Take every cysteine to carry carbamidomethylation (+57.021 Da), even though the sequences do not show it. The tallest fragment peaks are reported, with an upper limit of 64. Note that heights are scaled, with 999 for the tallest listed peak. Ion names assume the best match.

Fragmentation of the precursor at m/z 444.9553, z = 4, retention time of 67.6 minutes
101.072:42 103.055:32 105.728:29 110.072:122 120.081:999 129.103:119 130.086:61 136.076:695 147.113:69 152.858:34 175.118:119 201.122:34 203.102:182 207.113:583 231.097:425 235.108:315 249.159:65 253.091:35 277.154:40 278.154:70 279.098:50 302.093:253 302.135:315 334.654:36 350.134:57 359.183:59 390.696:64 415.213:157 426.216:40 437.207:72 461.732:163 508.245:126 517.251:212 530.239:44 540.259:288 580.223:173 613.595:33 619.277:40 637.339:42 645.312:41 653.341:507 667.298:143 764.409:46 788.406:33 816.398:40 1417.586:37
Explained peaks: Imm-Q (101.07); Imm-H (110.07); Imm-F (120.08); y1-H2O (129.10); y1-NH3 (130.09); Imm-Y (136.08); y1 (147.11); a2 (203.10); AY-CO internal (207.11); b2 (231.10); AY internal (235.11); HD internal (253.09); y2 (278.15); YD internal (279.10); b3 (302.14); AYD internal (350.13); y6(2+) (390.70); y3 (415.21); y7(2+) (426.22); y8(2+) (461.73); y9-NH3(2+) (517.25); y4 (530.24); b5 (580.22); y5 (667.30)
Best hit: TEAYDFQAALHDHMK
Probability correct: 99%
Modifications: none
Monoisotopic mass: 1775.7937 Da
Error: -0.9 ppm
Intensity explained: 72%
Backbone bonds with an ion: 11 of 14
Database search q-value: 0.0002
Precursor neutral mass: 1775.792 Da

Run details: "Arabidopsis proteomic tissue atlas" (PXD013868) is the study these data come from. Species: Arabidopsis thaliana. Sample details: strain: Columbia-0; genotype: wild type. Enzymatic digestion was performed using trypsin. Fragment spectra were generated by HCD and measured on Q Exactive HF.